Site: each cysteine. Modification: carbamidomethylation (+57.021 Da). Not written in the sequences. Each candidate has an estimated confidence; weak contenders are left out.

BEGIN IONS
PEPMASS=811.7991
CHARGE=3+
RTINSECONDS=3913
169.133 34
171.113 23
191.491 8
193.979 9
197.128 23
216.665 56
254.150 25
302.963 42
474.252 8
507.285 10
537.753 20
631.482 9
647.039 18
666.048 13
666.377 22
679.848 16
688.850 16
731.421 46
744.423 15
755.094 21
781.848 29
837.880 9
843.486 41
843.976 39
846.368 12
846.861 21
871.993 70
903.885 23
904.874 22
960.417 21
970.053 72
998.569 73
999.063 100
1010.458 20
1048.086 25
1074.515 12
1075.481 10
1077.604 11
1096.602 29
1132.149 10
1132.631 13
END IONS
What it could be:
- VAAPVGPVGPTPTVLPMGAPVPRPR, 90%
Mods: none
Chemical formula: C111H185N31O28S
Precursor mass error: +1.2 ppm
From protein: Splicing factor 3B subunit 2 (SF3B2, Q13435)
Position in protein: 223-247
Species: Homo sapiens
Measured neutral mass: 2432.375 Da
Peaks accounted for: 171.113 -> b2; 254.150 -> int. PVG; 731.421 -> y22(3+); 744.423 -> y14(2+); 755.094 -> y23(3+); 843.486 -> y16(2+); 871.993 -> y17(2+); 970.053 -> y19(2+); 998.569 -> y20(2+); 999.063 -> y20(2+) M+1; 1048.086 -> y21(2+); 1077.604 -> y10; 1096.602 -> y22(2+); 1132.149 -> y23(2+)

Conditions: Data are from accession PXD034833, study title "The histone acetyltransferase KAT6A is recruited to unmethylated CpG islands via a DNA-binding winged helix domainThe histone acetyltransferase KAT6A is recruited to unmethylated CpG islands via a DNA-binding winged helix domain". Taxonomy: Homo sapiens. Sample conditions: strain: HEK293; material: cells; extract: FLAG immunoprecipitation. The protein sample was treated with trypsin for digestion. Instrument: Q Exactive HF; fragmentation: HCD.